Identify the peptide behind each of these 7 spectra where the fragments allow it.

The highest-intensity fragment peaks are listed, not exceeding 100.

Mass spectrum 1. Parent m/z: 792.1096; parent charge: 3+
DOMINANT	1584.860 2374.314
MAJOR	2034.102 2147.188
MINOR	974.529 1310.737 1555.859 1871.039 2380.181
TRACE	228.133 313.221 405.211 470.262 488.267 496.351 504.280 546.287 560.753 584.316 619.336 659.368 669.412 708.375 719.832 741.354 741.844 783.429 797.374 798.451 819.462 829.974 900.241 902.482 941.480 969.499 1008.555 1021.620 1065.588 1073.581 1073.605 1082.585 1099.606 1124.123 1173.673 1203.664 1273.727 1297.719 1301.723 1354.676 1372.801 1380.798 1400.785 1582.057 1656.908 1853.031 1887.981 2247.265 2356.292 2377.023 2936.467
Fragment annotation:
ion	m/z
y9	974.529
y10	1073.605
y14	1555.859
y15	1656.908
y16	1871.039
y17	2034.102
y18	2147.188
b3	228.133
b5	504.280
b7	819.462
b9	1065.588
b11	1301.723
b12	1400.785
y16-H2O	1853.031
y17-H2O++	1008.555
a11	1273.727
a12	1372.801
precursor	2374.314
Peptide matches: {"GAVLYK[+86.0368]TFVHVVPAKPEGTFK": "40%"}

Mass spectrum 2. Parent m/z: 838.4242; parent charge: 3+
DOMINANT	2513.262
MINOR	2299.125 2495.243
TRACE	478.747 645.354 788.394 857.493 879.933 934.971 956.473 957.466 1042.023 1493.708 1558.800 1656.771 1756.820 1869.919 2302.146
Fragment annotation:
ion	m/z
y6	788.394
y8	956.473
y8++	478.747
y13	1493.708
y14	1656.771
y16++	934.971
y17++	1042.023
y19	2299.125
b5	645.354
b7	857.493
precursor	2513.262
Peptide matches: {"TLSEK[+86.0368]IVYGHLDDPANQEIER": "40%"}

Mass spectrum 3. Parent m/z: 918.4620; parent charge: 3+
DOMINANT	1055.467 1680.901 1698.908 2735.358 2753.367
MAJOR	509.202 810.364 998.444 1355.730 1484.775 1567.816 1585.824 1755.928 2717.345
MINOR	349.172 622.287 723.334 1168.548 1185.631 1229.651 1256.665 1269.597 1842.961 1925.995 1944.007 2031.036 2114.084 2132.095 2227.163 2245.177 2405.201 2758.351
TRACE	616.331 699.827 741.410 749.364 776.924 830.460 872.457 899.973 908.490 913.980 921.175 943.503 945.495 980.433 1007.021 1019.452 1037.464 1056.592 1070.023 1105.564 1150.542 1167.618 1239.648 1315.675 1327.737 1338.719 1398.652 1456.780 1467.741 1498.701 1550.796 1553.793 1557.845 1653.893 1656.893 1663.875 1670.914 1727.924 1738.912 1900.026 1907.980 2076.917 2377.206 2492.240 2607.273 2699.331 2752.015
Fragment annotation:
ion	m/z
y3	349.172
y4	509.202
y5	622.287
y6	723.334
y7	810.364
y9	998.444
y10	1055.467
y11	1168.548
y12	1269.597
y13	1398.652
y13++	699.827
y14++	749.364
y19++	1070.023
b7	943.503
b8	1056.592
b9	1185.631
b10	1256.665
b11	1355.730
b12	1484.775
b13	1585.824
b14	1698.908
b15	1755.928
b16	1842.961
b17	1944.007
b18	2031.036
b19	2132.095
b20	2245.177
b21	2405.201
b22	2492.240
b23	2607.273
y9-H2O	980.433
y10-H2O	1037.464
y11-H2O	1150.542
b9-H2O	1167.618
b10-NH3	1239.648
b11-NH3	1338.719
b12-NH3	1467.741
b13-H2O	1567.816
b14-H2O	1680.901
b15-NH3	1738.912
b17-H2O	1925.995
b18-H2O++	1007.021
b19-H2O	2114.084
b20-H2O	2227.163
a11	1327.737
a12	1456.780
a14	1670.914
a15	1727.924
a21	2377.206
precursor	2753.367
Peptide matches: {"KNC[+57.0215]LVK[+86.0368]NLEAVETLGSTSTIC[+57.0215]SDK": "90%"}
Precursor error: +0.7 ppm
Intensity explained: 85%

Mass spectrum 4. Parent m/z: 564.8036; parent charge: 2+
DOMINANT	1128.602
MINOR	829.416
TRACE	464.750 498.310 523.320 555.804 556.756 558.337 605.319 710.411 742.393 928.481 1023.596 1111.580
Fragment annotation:
ion	m/z
y4	605.319
y5	742.393
y6	829.416
y7	928.481
y7++	464.750
precursor-H2O++	555.804
precursor	1128.602
Peptide matches: {"SLVSHK[+86.0368]TDR": "35%"}

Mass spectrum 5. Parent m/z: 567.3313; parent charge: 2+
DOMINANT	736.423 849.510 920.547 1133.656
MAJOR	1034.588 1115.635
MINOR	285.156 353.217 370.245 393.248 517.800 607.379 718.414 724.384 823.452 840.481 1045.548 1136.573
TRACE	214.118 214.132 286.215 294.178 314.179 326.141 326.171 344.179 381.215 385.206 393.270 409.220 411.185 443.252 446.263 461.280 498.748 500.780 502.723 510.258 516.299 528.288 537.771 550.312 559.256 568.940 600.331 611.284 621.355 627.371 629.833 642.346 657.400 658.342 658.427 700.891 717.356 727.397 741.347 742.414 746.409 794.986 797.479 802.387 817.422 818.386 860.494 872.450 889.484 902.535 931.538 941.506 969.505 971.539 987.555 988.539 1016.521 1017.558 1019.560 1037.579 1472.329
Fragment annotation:
ion	m/z
y2	294.178
y3	393.248
y4	607.379
y5	736.423
y6	849.510
y7	920.547
y8	1034.588
y8++	517.800
b2	214.118
b3	285.156
b7	840.481
b8	987.555
y5-H2O	718.414
y7-H2O	902.535
y8-NH3	1017.558
b4-NH3	381.215
b5-NH3	510.258
b6-NH3	724.384
b7-NH3	823.452
precursor	1133.656
int EK[+86.0368]-H2O	326.171
int EK[+86.0368]	344.179
int EK[+86.0368]V	443.252
Peptide matches: {"VNAIEK[+86.0368]VFK": "90%"}
Precursor error: -1.0 ppm
Intensity explained: 76%

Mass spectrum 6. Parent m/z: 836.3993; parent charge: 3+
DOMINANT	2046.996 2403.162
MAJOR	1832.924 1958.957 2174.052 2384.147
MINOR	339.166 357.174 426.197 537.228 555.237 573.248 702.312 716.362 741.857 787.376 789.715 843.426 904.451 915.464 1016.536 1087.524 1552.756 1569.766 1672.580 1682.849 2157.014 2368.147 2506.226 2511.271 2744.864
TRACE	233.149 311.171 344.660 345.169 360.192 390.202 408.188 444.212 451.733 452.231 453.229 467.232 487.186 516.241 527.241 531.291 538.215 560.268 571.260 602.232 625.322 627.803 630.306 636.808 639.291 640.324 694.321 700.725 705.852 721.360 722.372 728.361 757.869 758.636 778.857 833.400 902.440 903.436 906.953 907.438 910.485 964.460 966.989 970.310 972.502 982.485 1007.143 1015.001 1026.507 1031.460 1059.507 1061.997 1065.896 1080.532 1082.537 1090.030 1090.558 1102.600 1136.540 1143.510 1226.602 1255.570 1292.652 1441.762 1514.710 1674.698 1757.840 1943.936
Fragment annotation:
ion	m/z
y5	537.228
b5++	311.171
b6	722.372
b9	1087.524
b13	1514.710
b13++	757.869
b19	2157.014
y13-NH3++	702.312
Peptide matches: {"K[+72.0211]LYGSTFAFQNGQRTAQDAFQG": "30%"}

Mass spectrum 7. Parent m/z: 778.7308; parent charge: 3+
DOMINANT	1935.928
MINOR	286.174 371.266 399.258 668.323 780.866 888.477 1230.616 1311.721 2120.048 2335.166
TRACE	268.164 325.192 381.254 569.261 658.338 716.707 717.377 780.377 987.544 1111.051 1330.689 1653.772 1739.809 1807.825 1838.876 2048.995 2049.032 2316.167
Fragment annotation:
ion	m/z
y14	1739.809
y15	1838.876
y16	1935.928
y17	2048.995
y18	2120.048
y19++	1111.051
b3	286.174
b4	399.258
b3-H2O	268.164
b4-H2O	381.254
a4	371.266
Peptide matches: {"LTAIPVSAFC[+57.0215]DSK[+72.0211]SKPHFEK": "20%", "LTAIPVSAFC[+57.0215]DSKSK[+72.0211]PHFEK": "15%"}

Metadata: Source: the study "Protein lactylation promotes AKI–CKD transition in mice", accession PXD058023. Sample from Mus musculus. Protease used: trypsin. MS instrument: timsTOF Pro. Where isotope peaks gave a fragment's charge, it was converted to its singly charged m/z.